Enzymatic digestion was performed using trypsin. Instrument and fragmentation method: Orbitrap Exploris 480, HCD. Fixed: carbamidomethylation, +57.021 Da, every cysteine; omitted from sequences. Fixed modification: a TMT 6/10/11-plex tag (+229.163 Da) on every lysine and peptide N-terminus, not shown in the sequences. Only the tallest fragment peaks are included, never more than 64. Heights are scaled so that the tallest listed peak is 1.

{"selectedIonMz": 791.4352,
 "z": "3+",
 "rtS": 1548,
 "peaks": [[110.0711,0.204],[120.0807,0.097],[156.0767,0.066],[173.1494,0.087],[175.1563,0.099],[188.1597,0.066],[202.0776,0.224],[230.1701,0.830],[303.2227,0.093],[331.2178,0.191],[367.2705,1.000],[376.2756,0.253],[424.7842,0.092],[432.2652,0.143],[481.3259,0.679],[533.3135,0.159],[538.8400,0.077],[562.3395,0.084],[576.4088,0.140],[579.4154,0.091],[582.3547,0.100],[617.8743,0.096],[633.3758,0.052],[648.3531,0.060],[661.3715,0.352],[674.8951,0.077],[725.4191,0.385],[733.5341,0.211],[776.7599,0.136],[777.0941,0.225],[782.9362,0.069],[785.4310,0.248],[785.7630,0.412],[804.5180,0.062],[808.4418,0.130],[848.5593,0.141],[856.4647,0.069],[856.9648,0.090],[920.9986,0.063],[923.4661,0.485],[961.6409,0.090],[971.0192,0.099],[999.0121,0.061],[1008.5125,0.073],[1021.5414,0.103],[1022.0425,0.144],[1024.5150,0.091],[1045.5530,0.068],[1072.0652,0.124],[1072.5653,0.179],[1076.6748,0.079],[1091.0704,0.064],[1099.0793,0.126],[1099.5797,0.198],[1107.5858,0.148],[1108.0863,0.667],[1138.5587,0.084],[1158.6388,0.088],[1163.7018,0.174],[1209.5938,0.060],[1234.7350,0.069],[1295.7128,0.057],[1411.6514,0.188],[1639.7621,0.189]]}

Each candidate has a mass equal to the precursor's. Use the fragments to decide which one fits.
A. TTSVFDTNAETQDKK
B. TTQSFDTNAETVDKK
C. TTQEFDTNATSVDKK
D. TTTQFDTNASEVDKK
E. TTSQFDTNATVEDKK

Choice D (TTTQFDTNASEVDKK). Looking at matched b and y ions, we get 11 for A, 11 for B, 11 for C, 28 for D and 13 for E.

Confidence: firm
Annotated peaks:
  367.27 y2^2+
  230.17 intact tag
  923.47 b6
  785.76 p-NH3^3+
  725.42 y9^2+
  661.37 b4
  376.28 y1
  785.43 p-H2O^3+
  733.53 y2
  331.22 b1
  1639.76 b13
  1163.70 y6
  533.31 b3
  1022.04 y14^2+ isotope
  432.27 b2
  848.56 y3
  808.44 b5
  1021.54 y14^2+
  582.35 y6^2+
  971.02 y13^2+
  120.08 immonium F
  617.87 y7^2+
  303.22 a1
  424.78 y3^2+
  1024.52 b7
  856.96 y11^2+ isotope
  1138.56 b8
  1076.67 y5
  538.84 y5^2+
  674.90 y8^2+
  782.94 y10^2+
  856.46 y11^2+
  1234.74 y7
  999.01 b14^2+
  1209.59 b9
  633.38 a4